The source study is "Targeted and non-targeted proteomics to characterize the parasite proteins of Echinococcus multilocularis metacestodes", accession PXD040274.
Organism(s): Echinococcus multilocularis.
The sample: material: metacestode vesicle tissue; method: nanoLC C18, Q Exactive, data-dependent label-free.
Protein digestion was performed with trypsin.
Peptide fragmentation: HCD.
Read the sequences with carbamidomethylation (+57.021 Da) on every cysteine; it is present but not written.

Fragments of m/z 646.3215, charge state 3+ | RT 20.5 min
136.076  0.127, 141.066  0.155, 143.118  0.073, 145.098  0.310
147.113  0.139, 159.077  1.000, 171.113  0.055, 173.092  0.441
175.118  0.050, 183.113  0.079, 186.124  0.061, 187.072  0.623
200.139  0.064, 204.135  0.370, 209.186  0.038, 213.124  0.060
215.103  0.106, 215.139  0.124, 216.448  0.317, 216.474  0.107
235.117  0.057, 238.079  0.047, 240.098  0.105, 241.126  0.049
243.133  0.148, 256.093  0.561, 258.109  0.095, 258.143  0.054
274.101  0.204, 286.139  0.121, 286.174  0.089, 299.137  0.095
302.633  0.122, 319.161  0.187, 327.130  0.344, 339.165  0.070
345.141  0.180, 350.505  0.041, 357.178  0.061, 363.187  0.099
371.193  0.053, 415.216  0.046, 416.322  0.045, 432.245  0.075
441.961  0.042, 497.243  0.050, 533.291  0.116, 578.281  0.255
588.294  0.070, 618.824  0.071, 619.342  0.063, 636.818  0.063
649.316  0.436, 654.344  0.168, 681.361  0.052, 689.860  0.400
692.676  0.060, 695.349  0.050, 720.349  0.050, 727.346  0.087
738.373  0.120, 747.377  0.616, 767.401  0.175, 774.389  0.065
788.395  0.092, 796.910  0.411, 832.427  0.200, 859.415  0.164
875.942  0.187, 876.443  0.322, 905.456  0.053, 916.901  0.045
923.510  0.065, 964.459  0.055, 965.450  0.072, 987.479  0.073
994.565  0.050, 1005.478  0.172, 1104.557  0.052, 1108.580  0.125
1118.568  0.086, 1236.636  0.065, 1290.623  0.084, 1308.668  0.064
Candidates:
* DASAVDAAQNARPHTLDGK, high
Chemical formula: C79H129N27O30; Monoisotopic mass: 1935.9399 Da; Mass error: +1.4 ppm; Precursor neutral mass: 1935.943 Da
Annotation: 147.113 = y(1) +K | 204.135 = y(2) +G | 319.161 = y(3) +D | 432.245 = y(4) +L | 533.291 = y(5) +T | 767.401 = y(7) +PH | 923.510 = y(8) +R | 1108.580 = y(10) +NA | 1236.636 = y(11) +Q | 618.824 = y(11)^2 | 654.344 = y(12)^2 +A | 689.860 = y(13)^2 +A | 747.377 = y(14)^2 +D | 796.910 = y(15)^2 +V | 832.427 = y(16)^2 +A | 875.942 = y(17)^2 +S | 187.072 = b(2) +DA | 274.101 = b(3) +S | 345.141 = b(4) +A | 186.124 = y(2)-18 | 415.216 = y(4)-17 | 258.143 = y(5)-18^2 | 681.361 = y(13)-17^2 | 738.373 = y(14)-18^2 | 788.395 = y(15)-17^2 | 256.093 = b(3)-18 | 327.130 = b(4)-18 | 159.077 = a(2) | 143.118 = int(AV-28) | 171.113 = int(AV) | 215.103 = int(VD) | 215.139 = int(TL) | 235.117 = int(PH) | 258.109 = int(DAA) | 286.139 = int(AVD) | 357.178 = int(AVDA) | 876.443 = y(17)^2 iso1